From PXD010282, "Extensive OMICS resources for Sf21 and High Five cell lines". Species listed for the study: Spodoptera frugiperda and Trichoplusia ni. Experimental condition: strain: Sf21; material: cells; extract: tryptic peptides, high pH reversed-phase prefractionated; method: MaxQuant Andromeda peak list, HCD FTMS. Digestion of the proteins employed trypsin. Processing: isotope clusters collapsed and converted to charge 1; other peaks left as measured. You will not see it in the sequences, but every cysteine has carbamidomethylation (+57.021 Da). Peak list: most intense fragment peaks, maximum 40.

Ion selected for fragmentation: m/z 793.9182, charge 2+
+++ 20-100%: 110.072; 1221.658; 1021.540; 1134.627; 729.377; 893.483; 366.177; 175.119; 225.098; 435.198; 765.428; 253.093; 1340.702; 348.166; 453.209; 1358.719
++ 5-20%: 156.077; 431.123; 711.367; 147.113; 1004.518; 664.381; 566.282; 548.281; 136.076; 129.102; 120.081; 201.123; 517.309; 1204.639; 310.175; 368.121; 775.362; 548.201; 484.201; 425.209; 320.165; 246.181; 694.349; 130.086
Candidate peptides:
* LDHSLQQTFTQIR 0.99
Mods: none; Formula: C69H111N21O22; Calculated monoisotopic mass: 1585.8213 Da; Error: +0.4 ppm; Backbone bonds with an ion: 9 of 12; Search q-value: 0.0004; Order taken from the database: L1-D2, T10-I12
Peak identities:
mz,ion
175.119,y1
517.309,y4
664.381,y5
765.428,y6
893.483,y7
1021.540,y8
1134.627,y9
1221.658,y10
1358.719,y11
366.177,b3
453.209,b4
694.349,b6
1004.518,y8-NH3
1204.639,y10-NH3
1340.702,y11-H2O
348.166,b3-H2O
435.198,b4-H2O
548.281,b5-H2O
201.123,a2
225.098,int HS
253.093,int DH
110.072,imm H
120.081,imm F